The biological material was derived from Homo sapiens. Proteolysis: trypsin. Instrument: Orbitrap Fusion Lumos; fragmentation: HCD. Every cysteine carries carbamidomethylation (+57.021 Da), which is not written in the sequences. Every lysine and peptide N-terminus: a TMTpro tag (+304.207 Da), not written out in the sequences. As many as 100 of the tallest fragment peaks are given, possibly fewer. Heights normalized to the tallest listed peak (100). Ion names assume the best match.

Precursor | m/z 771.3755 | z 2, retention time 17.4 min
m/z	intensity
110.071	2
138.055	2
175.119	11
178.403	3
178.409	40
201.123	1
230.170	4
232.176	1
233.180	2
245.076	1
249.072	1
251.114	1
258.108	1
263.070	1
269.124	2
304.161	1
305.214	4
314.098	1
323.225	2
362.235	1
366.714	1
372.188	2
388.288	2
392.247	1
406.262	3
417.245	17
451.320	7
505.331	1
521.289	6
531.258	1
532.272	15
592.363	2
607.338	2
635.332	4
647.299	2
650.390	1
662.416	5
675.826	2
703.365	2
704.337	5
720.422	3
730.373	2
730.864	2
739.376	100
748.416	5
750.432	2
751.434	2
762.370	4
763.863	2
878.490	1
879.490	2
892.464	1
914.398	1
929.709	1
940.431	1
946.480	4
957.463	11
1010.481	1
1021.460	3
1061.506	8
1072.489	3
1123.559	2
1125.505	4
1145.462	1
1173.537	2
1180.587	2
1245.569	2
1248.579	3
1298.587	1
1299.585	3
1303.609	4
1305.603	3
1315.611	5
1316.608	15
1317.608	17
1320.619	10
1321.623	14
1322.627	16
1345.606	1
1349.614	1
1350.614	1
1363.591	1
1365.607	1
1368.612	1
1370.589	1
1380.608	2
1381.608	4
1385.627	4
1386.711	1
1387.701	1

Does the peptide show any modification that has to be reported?
Yes. Reportable: oxidation on M5.

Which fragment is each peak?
{"175.119": "y1 +R", "304.161": "y2 +E", "417.245": "y3 +I", "532.272": "y4 +D", "647.299": "y5 +D", "1021.460": "y8 +NLM[Oxidation]", "406.262": "b1 +T", "521.289": "b2 +D", "635.332": "b3 +N", "748.416": "b4 +L", "1010.481": "b6 +M[Oxidation]D", "1125.505": "b7 +D", "957.463": "y8-CH4SO", "1072.489": "y9-CH4SO", "946.480": "b6-CH4SO", "1061.506": "b7-CH4SO", "1349.614": "b9-H2O", "1350.614": "b9-NH3", "607.338": "a3", "720.422": "a4", "739.376": "p-CH4SO^2", "762.370": "p-H2O^2", "305.214": "cleaved tag"}

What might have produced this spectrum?
TDNLM[Oxidation]DDIER (99%)